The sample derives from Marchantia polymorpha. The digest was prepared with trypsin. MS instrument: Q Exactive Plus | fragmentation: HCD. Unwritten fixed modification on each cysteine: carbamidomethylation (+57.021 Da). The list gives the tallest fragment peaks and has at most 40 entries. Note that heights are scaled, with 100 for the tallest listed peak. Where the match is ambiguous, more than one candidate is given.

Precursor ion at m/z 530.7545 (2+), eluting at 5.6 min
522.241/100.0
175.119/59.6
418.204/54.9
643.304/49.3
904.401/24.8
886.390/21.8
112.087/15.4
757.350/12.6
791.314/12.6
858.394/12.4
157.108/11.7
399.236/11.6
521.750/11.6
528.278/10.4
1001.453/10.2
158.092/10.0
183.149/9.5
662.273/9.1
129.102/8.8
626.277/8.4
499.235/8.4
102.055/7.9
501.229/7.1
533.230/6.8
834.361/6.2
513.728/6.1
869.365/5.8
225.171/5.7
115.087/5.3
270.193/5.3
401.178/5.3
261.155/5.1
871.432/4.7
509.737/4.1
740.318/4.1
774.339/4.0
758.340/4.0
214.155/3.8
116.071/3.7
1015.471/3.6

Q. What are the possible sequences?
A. RIEEDNER
Certainty: 99%

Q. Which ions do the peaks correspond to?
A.
| m/z | ion |
|---|---|
| 175.12 | y1 |
| 418.20 | y3 |
| 533.23 | y4 |
| 662.27 | y5 |
| 791.31 | y6 |
| 904.40 | y7 |
| 270.19 | b2 |
| 399.24 | b3 |
| 528.28 | b4 |
| 643.30 | b5 |
| 757.35 | b6 |
| 886.39 | b7 |
| 157.11 | y1-H2O |
| 158.09 | y1-NH3 |
| 401.18 | y3-NH3 |
| 626.28 | b5-NH3 |
| 740.32 | b6-NH3 |
| 869.37 | b7-NH3 |
| 858.39 | a7 |
| 521.75 | parent-H2O(2+) |
| 522.24 | parent-NH3(2+) |
| 102.06 | imm. E |
| 112.09 | imm. R-NH3 |